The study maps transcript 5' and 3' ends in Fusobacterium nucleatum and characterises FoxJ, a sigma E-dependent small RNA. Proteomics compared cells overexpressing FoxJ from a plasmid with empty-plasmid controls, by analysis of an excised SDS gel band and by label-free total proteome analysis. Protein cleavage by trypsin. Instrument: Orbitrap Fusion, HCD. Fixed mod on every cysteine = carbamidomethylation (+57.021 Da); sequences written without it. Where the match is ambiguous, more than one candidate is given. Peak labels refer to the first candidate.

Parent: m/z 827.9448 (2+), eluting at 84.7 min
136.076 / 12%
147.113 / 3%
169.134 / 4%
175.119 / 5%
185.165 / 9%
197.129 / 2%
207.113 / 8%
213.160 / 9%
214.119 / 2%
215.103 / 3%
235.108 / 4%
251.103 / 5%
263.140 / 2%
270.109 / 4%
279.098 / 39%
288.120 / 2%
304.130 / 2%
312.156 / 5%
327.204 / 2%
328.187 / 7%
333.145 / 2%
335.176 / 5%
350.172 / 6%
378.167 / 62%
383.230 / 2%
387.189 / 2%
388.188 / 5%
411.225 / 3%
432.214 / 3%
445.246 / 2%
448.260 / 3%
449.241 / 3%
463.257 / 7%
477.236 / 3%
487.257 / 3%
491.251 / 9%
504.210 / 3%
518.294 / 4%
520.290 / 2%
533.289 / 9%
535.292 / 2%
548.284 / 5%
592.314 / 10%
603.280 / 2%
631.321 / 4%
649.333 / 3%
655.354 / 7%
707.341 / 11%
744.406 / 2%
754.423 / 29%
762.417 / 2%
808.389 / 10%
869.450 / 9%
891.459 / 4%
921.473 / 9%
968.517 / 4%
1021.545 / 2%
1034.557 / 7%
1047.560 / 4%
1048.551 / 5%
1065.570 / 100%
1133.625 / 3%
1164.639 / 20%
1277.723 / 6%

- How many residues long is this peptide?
  Peptide length = 14 residues.

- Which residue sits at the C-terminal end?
  R = arginine.

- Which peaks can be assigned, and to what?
  y9 1065.57
b3 378.17
b2 279.10
y6 754.42
y10 1164.64
Imm-Y 136.08
y7 869.45
int VI-CO 185.17
int VI 213.16
y9²⁺ 533.29
b4 491.25
y5 655.35
int DVI 328.19
a4 463.26
y11 1277.72
a3 350.17
int PVD 312.16
y9-NH3 1048.55
y1 175.12
a2 251.10
int PVDVH 548.28
int VP-CO 169.13
y8 968.52
y4 518.29
y9-H2O 1047.56
int DV 215.10
int VPVD 411.23
int PVDVHT 649.33
int VP 197.13

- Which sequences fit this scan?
  #1 YDVIVPVDVHTIER - 0.99

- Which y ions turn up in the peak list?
  y1, y4, y5, y6, y7, y8, y9, y10 and y11.

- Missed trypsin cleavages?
  None were missed.

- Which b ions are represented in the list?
  b2, b3 and b4.